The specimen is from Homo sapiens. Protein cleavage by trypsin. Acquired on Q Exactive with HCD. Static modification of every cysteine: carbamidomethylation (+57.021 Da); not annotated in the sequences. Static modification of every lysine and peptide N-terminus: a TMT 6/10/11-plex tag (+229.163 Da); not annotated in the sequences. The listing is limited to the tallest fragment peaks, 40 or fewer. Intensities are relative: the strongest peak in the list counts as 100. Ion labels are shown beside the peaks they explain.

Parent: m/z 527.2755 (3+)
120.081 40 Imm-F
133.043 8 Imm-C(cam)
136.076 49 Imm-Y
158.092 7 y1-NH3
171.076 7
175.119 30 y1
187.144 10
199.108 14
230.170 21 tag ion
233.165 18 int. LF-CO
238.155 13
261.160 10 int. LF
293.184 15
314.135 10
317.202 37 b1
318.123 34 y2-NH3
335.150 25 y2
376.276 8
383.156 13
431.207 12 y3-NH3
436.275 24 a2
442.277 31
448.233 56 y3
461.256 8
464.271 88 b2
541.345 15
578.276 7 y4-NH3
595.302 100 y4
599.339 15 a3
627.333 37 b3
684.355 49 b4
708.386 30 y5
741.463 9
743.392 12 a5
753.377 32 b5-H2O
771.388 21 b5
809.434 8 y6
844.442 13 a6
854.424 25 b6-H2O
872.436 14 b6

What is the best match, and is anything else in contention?
  SFYGSTLFLCR (99%)

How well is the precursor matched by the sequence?
With a calculated m/z of 527.2762, the error comes to -1.3 ppm.

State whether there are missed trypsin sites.
It has none.

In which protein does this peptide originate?
Fatty acid synthase (FASN, P49327), residues 1394 to 1404.